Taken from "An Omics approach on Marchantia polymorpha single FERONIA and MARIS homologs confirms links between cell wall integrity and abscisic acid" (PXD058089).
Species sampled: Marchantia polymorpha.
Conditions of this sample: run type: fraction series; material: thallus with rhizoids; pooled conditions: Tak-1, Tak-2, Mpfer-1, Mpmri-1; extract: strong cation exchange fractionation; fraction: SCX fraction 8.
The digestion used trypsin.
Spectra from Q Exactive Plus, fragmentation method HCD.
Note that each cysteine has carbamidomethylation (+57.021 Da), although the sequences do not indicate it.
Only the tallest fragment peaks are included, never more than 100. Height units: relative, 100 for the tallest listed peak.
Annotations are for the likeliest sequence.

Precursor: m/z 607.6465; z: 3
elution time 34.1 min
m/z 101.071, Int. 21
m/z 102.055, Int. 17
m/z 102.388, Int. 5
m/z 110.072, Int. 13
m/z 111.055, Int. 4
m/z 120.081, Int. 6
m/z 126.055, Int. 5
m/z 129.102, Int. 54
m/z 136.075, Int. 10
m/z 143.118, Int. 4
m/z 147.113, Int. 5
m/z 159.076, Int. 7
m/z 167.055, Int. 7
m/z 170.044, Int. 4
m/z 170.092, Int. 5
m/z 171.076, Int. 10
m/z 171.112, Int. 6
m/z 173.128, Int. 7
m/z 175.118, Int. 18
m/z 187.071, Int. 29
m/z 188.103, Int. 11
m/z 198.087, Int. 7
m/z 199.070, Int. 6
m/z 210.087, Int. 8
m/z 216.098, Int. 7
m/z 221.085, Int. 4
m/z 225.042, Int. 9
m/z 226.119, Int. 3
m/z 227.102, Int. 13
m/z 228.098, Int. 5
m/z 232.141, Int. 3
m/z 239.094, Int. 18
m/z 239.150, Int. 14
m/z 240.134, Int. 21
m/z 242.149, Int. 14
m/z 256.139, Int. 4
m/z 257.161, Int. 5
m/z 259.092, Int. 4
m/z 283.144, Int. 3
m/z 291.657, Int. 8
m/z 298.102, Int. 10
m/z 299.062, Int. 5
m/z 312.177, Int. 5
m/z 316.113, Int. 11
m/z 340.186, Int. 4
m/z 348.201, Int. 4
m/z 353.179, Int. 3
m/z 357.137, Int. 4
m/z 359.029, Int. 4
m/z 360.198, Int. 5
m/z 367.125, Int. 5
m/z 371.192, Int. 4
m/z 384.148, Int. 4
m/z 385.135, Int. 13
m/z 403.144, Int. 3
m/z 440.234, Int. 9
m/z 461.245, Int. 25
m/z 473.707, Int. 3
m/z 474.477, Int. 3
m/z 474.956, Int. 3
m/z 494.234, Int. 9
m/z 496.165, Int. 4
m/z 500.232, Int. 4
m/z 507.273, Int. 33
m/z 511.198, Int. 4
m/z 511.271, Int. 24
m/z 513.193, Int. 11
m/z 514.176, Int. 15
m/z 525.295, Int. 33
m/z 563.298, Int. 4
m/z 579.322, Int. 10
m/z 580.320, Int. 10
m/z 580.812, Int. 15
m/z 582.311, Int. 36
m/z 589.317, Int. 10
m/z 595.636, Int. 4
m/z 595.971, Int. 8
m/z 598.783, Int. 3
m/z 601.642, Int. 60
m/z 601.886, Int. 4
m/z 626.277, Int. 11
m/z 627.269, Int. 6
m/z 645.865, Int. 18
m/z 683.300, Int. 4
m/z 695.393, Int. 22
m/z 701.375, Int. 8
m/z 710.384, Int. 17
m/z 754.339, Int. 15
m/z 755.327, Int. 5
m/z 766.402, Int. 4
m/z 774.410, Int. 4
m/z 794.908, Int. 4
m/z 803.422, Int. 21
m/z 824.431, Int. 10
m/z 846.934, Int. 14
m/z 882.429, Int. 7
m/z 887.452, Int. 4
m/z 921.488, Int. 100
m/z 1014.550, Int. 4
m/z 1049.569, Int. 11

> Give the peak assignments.
y(1)	175.118
y(2)	312.177
y(3)	440.234
y(4)	511.271
y(4)++	256.139
y(5)	582.311
y(5)++	291.657
y(6)	695.393
y(6)++	348.201
y(7)	824.431
y(8)	921.488
y(8)++	461.245
y(9)	1049.569
y(9)++	525.295
y(10)++	589.317
y(11)++	645.865
y(12)++	710.384
y(14)++	803.422
y(15)++	846.934
b(2)	216.098
y(5)-NH3++	283.144
y(10)-H2O++	580.320
y(10)-NH3++	580.812
y(12)-H2O++	701.375
y(13)-NH3++	766.402
y(14)-NH3++	794.908
b(2)-H2O	198.087
b(2)-NH3	199.070
b(4)-H2O	384.148
b(4)-NH3	385.135
b(5)-H2O	513.193
b(5)-NH3	514.176
b(6)-H2O	626.277
b(7)-H2O	754.339
b(7)-NH3	755.327
b(8)-H2O	882.429
a(1)	101.071
a(2)	188.103
p-H2O+++	601.642
GE-CO internal	159.076
GE internal	187.071
PE internal	227.102
LQ internal	242.149
QK internal	257.161
EE internal	259.092
GEE-H2O internal	298.102
GEE internal	316.113
PEL internal	340.186
ELQ-H2O internal	353.179
ELQ internal	371.192
SGEE internal	403.144
EELQ internal	500.232
imm. E	102.055
imm. H	110.072

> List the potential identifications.
QSGEELQKPELAAQHR
Conf.: 0.99

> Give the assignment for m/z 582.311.
The signal at m/z 582.311 corresponds to y(5), namely the last 5 residues (AAQHR), charge 1+.